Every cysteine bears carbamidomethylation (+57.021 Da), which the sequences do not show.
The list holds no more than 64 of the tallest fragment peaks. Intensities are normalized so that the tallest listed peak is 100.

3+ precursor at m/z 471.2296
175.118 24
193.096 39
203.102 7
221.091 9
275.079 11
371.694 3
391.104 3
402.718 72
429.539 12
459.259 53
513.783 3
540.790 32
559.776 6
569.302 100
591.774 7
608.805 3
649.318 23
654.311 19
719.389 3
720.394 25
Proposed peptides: {"NCGYLTAETARR": "99%"}
Modifications: only the fixed ones; Molecular formula: C57H94N20O20S; Mass error: -0.3 ppm; Measured neutral mass: 1410.667 Da; Stretches of unproven order: T6-R11
Fragment annotation:
175.118 24 y1
193.096 39 internal GY-28
203.102 7 unassigned
221.091 9 internal GY
275.079 11 b2
371.694 3 unassigned
391.104 3 unassigned
402.718 72 y7^2
429.539 12 unassigned
459.259 53 y8^2
513.783 3 unassigned
540.790 32 y9^2
559.776 6 unassigned
569.302 100 y10^2
591.774 7 unassigned
608.805 3 unassigned
649.318 23 y11^2
654.311 19 unassigned
719.389 3 unassigned
720.394 25 unassigned

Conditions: The digest was prepared with trypsin. The mass spectrometer was Q Exactive.